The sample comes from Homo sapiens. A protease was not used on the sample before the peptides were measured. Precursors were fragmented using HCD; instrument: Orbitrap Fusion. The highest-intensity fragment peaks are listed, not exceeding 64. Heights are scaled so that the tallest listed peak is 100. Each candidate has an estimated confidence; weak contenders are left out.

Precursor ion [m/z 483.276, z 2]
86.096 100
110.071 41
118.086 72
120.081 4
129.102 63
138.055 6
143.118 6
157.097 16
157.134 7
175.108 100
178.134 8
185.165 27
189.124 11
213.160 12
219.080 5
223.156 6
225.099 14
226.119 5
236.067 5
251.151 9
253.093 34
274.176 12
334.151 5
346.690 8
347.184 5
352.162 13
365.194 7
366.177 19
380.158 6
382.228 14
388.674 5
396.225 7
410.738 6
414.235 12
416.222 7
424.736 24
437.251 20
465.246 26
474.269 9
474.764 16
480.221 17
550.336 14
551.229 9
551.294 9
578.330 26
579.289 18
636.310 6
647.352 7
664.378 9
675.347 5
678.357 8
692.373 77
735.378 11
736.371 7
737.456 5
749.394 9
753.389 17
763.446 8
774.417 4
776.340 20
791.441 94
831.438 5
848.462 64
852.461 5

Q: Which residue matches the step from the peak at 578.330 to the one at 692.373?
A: The observed gap, 114.043, agrees with the residue mass of asparagine (N), 114.043.

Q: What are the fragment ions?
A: 118.086 y1, 175.108 y2, 274.176 y3, 753.389 y7, 852.461 y8, 213.160 b2, 465.246 b4, 578.330 b5, 692.373 b6, 346.690 b6++, 791.441 b7, 396.225 b7++, 848.462 b8, 424.736 b8++, 157.097 y2-H2O, 735.378 y7-H2O, 675.347 b6-NH3, 774.417 b7-NH3, 831.438 b8-NH3, 416.222 b8-NH3++, 185.165 a2, 437.251 a4, 550.336 a5, 664.378 a6, 763.446 a7, 474.269 p-H2O++, 474.764 p-NH3++, 223.156 internal-HL-CO, 225.099 internal-DH-CO, 251.151 internal-HL, 253.093 internal-DH, 352.162 internal-VDH, 365.194 internal-HLN, 366.177 internal-DHL, 480.221 internal-DHLN, 86.096 imm L/I, 110.071 imm H

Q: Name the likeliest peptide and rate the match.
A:
1. LVDHLNVGV - 99%

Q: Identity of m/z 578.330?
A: The ion b5 accounts for m/z 578.330: the first 5 residues (LVDHL), charge 1+.